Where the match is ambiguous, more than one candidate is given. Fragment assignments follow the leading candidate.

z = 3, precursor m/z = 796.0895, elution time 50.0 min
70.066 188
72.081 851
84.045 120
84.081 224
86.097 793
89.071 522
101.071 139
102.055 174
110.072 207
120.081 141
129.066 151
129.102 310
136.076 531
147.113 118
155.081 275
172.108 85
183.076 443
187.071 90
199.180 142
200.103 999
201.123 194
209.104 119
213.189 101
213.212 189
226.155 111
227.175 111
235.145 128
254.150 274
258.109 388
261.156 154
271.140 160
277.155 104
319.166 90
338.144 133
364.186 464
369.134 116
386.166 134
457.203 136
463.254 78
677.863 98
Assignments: y1 = 147.113; y2 = 261.156; y12 2+ = 677.863; b2 = 200.103; b3 = 271.140; b4 = 386.166; b5 = 457.203; y1-H2O = 129.102; b2-NH3 = 183.076; a2 = 172.108; int(PG) = 155.081; int(AD) = 187.071; int(LI-CO) = 199.180; int(IS) = 201.123; int(LI) = 227.175; int(VPG) = 254.150; int(ADA) = 258.109; int(LY) = 277.155; int(SLY) = 364.186; int(SLYV) = 463.254; Imm-P = 70.066; Imm-V = 72.081; Imm-E-H2O = 84.045; Imm-K-NH3 = 84.081; Imm-L/I = 86.097; Imm-Q = 101.071; Imm-E = 102.055; Imm-H = 110.072; Imm-Y = 136.076
Match: AQADAISLYVPGVPENHHLINK, 0.90
Modifications: none
Mass error: +1.1 ppm
Bond coverage: 7 of 21
Source protein: D-lactate dehydrogenase (FTRO_0060350, A0A3F3HFV6)
Species: Fructobacillus tropaeoli

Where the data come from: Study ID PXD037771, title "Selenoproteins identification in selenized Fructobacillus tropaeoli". The biological material was derived from Fructobacillus tropaeoli. The sample: strain: CRL 2034; material: cell-free extract; medium: MRSf; time: 24 h growth; extract: size-exclusion chromatography selenium peak fraction, trypsin digest. Peptides were generated by digestion with trypsin. Which instrument and fragmentation? Q Exactive HF and HCD.